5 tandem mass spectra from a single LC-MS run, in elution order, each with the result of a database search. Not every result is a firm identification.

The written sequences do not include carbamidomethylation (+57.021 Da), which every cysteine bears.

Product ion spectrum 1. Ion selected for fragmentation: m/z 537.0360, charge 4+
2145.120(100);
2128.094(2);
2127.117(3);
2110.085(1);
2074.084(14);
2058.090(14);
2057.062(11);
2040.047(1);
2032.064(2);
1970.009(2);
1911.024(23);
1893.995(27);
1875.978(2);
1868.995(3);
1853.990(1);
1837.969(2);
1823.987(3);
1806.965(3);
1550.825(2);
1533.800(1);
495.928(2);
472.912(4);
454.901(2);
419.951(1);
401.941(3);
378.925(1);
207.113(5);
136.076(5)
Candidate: AYGFRGPGPQLRRGWRPSS
Posterior probability: 0.90
Backbone bonds with an ion: 5 of 18
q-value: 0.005
Annotation:
1550.825: y14
1853.990: y16
1911.024: y17
2074.084: y18
2040.047: b18
1533.800: y14-NH3
1893.995: y17-NH3
2057.062: y18-NH3
1837.969: b16-H2O
207.113: a2
2145.120: precursor
136.076: Y immonium

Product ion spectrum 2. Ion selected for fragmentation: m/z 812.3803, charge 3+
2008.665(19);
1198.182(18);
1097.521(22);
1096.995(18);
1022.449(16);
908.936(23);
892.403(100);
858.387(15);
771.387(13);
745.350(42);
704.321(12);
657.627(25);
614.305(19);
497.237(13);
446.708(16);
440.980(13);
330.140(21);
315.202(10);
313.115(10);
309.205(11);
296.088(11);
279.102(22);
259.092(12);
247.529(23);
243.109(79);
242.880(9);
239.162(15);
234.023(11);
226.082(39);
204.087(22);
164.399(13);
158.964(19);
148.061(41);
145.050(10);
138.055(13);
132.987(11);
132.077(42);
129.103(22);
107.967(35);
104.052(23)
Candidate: NQSSQAELKEAVEEPSSKDVME
Posterior probability: 0.90
Backbone bonds with an ion: 6 of 21
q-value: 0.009
Annotation:
148.061: y1
279.102: y2
892.403: y8
446.708: y8++
1096.995: y20++
243.109: b2
330.140: b3
858.387: b8
226.082: b2-NH3
313.115: b3-NH3
1097.521: b10-H2O
259.092: internal-EE
104.052: M immonium

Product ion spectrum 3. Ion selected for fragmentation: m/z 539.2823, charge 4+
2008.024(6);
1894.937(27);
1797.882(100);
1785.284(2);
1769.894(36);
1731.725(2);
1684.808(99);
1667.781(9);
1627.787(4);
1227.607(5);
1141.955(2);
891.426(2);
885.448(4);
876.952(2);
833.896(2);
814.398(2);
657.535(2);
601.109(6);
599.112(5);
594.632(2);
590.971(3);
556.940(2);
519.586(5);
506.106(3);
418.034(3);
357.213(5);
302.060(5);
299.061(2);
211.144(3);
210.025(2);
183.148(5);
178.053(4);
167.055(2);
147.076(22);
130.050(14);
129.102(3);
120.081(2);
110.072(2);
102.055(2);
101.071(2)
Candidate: RGWRPSSREDSLEAGLPLQ
Posterior probability: 0.90
Backbone bonds with an ion: 7 of 18
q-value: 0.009
Annotation:
147.076: y1
357.213: y3
1227.607: b10
519.586: b13+++
1627.787: b14
814.398: b14++
1684.808: b15
1797.882: b16
1894.937: b17
2008.024: b18
130.050: y1-NH3
1667.781: b15-NH3
833.896: b15-H2O++
1769.894: a16
183.148: internal-LP-CO
211.144: internal-LP
101.071: Q immonium
102.055: E immonium

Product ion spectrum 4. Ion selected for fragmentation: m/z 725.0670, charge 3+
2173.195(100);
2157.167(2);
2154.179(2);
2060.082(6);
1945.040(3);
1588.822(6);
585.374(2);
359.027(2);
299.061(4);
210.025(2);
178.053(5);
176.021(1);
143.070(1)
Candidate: ALFRLSPTASRSWDVTRPL
Posterior probability: 0.60
Not ruled out: something else (0.40)
Annotation:
585.374: y5
1588.822: b14
1945.040: b17
2173.195: precursor

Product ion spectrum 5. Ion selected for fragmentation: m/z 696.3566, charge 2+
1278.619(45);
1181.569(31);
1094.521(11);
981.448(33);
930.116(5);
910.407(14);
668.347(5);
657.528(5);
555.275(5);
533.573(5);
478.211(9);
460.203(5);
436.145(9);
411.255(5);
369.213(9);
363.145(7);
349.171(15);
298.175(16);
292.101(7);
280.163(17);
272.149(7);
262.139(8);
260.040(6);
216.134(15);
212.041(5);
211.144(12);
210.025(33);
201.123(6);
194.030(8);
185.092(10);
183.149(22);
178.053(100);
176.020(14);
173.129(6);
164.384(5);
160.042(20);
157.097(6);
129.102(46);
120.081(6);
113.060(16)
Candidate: LPSLAADFVESKD
Posterior probability: 0.99
Backbone bonds with an ion: 8 of 12
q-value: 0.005
Annotation:
262.139: y2
349.171: y3
478.211: y4
910.407: y8
981.448: y9
1094.521: y10
1181.569: y11
1278.619: y12
211.144: b2
298.175: b3
411.255: b4
460.203: y4-H2O
280.163: b3-H2O
183.149: a2
157.097: internal-PS-CO
173.129: internal-SL-CO
185.092: internal-PS
201.123: internal-SL
216.134: internal-SK
369.213: internal-PSLA
555.275: internal-PSLAAD
120.081: F immonium

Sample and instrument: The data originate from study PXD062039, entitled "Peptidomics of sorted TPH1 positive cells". Origin (species): Homo sapiens. No protease was added before measurement. Data were collected on Q Exactive.